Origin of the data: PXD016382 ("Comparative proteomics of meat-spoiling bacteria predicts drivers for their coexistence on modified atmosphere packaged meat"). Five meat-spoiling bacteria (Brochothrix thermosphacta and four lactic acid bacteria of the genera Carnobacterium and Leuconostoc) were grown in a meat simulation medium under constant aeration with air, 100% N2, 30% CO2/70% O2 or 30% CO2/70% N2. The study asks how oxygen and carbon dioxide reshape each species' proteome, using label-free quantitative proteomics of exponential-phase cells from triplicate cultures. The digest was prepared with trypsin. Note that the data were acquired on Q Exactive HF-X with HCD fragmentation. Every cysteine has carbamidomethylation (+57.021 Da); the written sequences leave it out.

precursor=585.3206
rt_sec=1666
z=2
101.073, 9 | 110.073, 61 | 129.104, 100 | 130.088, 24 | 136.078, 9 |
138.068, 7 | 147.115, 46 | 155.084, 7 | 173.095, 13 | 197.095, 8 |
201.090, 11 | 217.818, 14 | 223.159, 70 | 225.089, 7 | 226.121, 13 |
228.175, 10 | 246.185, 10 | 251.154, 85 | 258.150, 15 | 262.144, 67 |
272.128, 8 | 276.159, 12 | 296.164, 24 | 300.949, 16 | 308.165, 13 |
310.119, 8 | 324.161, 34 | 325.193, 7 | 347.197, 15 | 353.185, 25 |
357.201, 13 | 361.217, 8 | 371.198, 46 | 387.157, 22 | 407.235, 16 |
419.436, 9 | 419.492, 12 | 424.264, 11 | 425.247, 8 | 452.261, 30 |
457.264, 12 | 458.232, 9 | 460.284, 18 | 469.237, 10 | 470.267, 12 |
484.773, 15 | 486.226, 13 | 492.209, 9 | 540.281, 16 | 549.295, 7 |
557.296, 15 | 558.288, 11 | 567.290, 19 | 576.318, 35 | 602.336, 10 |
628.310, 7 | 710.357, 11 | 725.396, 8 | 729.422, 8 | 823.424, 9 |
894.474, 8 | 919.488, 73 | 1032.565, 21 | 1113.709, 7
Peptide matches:
#1 HLTQTELAEK (99%)
Modifications: none; Chemical formula: C50H84N14O18; Calculated mass: 1168.6088 Da; Precursor mass error: +15.2 ppm; Intensity explained: 47%; Backbone bonds with an ion: 6 of 9; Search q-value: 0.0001; From protein: Predicted transcriptional regulator (BTBSAS_20280, A0A1D2KE12); Location: 16-25; Precursor neutral mass: 1168.627 Da; Order not shown by the fragments: T3-E6
Peak labels: imm(Q) (101.07), imm(H) (110.07), y1-H2O (129.10), y1-NH3 (130.09), y1 (147.12), a2 (223.16), b2 (251.15), y2-H2O (258.15), y2 (276.16), y3 (347.20), y4 (460.28), precursor-H2O 2+ (576.32), b6 (710.36), b8 (894.47), y8 (919.49), y9 (1032.57)